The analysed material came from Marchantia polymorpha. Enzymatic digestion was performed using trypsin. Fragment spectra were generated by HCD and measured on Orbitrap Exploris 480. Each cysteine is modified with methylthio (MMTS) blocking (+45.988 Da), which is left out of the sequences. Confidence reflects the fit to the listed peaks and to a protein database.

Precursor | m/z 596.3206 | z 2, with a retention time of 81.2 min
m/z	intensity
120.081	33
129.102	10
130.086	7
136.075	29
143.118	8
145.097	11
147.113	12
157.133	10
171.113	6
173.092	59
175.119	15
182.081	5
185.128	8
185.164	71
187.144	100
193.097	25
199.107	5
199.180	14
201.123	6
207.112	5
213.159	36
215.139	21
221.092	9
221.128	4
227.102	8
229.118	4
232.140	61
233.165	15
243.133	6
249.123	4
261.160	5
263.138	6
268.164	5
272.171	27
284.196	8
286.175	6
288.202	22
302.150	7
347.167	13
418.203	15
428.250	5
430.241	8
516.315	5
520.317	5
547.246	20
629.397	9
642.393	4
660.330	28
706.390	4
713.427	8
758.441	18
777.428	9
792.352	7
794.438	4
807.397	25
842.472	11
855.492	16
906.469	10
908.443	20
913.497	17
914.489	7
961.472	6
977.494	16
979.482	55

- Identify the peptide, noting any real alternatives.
  1. LVATFLEAN[Deamidated]GR - 99%

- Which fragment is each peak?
  120.08 -> imm F, 175.12 -> y1, 185.16 -> a2, 213.16 -> b2, 232.14 -> y2, 284.20 -> b3, 347.17 -> y3, 418.20 -> y4, 547.25 -> y5, 660.33 -> y6, 807.40 -> y7, 908.44 -> y8, 961.47 -> y9-18, 979.48 -> y9

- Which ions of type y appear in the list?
  y1, y2, y3, y4, y5, y6, y7, y8 and y9.